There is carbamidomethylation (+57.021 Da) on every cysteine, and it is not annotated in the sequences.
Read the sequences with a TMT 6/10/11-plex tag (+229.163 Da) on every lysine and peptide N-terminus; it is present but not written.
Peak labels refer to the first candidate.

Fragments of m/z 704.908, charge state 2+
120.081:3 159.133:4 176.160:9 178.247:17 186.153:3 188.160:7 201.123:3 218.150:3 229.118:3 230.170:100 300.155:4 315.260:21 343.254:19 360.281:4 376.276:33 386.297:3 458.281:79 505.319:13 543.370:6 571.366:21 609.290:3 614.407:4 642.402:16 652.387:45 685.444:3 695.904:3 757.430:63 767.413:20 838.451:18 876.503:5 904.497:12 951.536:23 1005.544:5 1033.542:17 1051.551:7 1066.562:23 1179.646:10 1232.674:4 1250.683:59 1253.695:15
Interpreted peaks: 230.170 cleaved tag | 458.281 b2 | 757.430 b5 | 652.387 y3 | 376.276 y1 | 1066.562 y7 | 951.536 y6 | 571.366 b3 | 315.260 a1 | 767.413 y4 | 343.254 b1 | 838.451 y5 | 1033.542 b7 | 642.402 b4 | 505.319 y2 | 904.497 b6 | 543.370 a3 | 876.503 a6 | 1005.544 a7 | 614.407 a4 | 300.155 int. DLA | 229.118 int. DL | 120.081 F immonium | 201.123 int. DL-CO | 695.904 p-H2O²⁺
Shortlist:
- IDLADFEK, probability 0.99
PTMs: only the fixed ones
Chemical formula: C59[13C]8H107N11[15N]2O19
Bond coverage: 7 of 7
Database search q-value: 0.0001
Organism: Homo sapiens
Precursor neutral mass: 1407.801 Da
Order not shown by the fragments: none

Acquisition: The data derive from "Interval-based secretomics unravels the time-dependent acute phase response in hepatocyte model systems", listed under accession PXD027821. The sample was prepared from Homo sapiens. Experimental condition: material: secretome (cell culture supernatant). Proteolysis was carried out with trypsin. The instrument was Q Exactive.